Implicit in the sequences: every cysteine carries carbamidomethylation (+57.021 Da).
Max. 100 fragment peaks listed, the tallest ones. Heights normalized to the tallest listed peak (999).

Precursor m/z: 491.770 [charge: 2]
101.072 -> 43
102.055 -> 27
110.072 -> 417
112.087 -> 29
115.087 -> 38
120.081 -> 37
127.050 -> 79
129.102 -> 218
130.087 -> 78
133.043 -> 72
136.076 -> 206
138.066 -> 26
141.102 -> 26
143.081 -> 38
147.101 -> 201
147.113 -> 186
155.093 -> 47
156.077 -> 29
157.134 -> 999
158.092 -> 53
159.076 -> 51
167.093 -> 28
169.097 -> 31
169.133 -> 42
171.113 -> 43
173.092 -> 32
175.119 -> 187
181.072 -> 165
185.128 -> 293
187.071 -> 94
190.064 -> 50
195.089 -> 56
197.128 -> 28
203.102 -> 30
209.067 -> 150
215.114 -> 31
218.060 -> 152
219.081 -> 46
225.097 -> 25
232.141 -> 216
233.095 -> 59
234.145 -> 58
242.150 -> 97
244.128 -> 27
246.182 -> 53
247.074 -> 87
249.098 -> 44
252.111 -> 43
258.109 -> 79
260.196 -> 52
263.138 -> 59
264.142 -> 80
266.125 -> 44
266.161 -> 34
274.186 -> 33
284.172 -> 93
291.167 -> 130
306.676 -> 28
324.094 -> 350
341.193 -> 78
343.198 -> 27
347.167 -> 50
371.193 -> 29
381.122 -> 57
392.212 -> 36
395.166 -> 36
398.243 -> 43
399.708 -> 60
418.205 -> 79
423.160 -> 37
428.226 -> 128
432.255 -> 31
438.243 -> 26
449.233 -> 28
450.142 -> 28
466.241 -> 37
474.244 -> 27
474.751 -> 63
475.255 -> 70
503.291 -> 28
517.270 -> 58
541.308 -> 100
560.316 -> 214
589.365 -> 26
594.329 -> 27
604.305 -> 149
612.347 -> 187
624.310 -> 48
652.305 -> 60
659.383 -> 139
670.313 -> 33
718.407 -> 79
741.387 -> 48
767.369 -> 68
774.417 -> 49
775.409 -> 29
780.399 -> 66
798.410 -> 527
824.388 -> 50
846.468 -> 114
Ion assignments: [(147.11, "y1"), (284.17, "y2"), (341.19, "y3"), (428.23, "y4"), (541.31, "y5"), (612.35, "y6"), (306.68, "y6 2+"), (741.39, "y7"), (798.41, "y8"), (399.71, "y8 2+"), (185.13, "b2"), (242.15, "b3"), (371.19, "b4"), (129.10, "y1-H2O"), (130.09, "y1-NH3"), (266.16, "y2-H2O"), (594.33, "y6-H2O"), (780.40, "y8-H2O"), (157.13, "a2"), (343.20, "a4"), (258.11, "GEA internal"), (102.06, "Imm-E"), (110.07, "Imm-H")]
Best hit: ALGEALSGHK (0.99)
Modified residues: none; Formula: C42H71N13O14; Matched intensity: 42%; Protein match: Uncharacterized protein (CHLRE_01g022750v5, A0A2K3E663); Species: Chlamydomonas reinhardtii
Probable co-eluting peptide: HQETLLSR (2+), giving y1 175.12, b2 266.13, b3 395.17, y5 589.37, y6 718.41, y7 846.47

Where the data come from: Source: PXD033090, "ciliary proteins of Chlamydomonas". Sample: Chlamydomonas reinhardtii. The sample: strain: 21gr (CC-1690, mt+); genotype: wild type; material: cilia. Protease for the digest: trypsin. Acquired on Q Exactive HF with HCD.